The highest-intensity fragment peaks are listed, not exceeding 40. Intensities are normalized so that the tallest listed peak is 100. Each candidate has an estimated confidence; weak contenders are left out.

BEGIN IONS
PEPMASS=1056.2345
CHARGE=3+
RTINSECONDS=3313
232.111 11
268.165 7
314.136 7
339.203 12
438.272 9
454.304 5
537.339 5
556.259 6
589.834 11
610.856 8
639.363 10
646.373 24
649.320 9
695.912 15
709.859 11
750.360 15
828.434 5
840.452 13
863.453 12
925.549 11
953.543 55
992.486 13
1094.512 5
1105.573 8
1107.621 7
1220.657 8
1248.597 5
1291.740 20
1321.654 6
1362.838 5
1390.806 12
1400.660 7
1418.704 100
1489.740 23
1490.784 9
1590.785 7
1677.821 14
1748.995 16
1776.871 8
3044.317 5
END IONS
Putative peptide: LRAELEQIPGLAVVSTAPTDIEITSSEAQK
Chance of being right: 99%
Modified residues: none
Elemental formula: C137H232N36O49
Monoisotopic mass: 3165.6769 Da
Cleavages seen: 16 of 29
Protein match: Cof-like hydrolase (ANACAC_00388, B0MA15)
Neutral mass: 3165.682 Da
Order not shown by the fragments: L1-Q7, P9-G10, T19-D20, S25-K30
Peak assignments:
1418.704: y13
953.543: b8
646.373: b12++
1489.740: y14
1291.740: b12
1748.995: b17
750.360: y7
695.912: b13++
1677.821: y16
992.486: y9
840.452: b7
1390.806: b13
863.453: y8
339.203: internal QIP
709.859: y13++
925.549: a8
438.272: internal PGLAV
649.320: y6
1105.573: y10
610.856: b11++
1776.871: y17
1590.785: y15
1107.621: b10
268.165: internal IPG
314.136: internal PTD
556.259: internal PTDIE
1321.654: y12
537.339: internal PGLAVV

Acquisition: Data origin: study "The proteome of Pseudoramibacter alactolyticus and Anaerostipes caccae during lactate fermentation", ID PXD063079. Species in the dataset: Anaerostipes caccae and Pseudoramibacter alactolyticus. The sample: material: cells; time: mid-exponential phase. enzyme=trypsin. Fragment spectra were generated by HCD and measured on Q Exactive.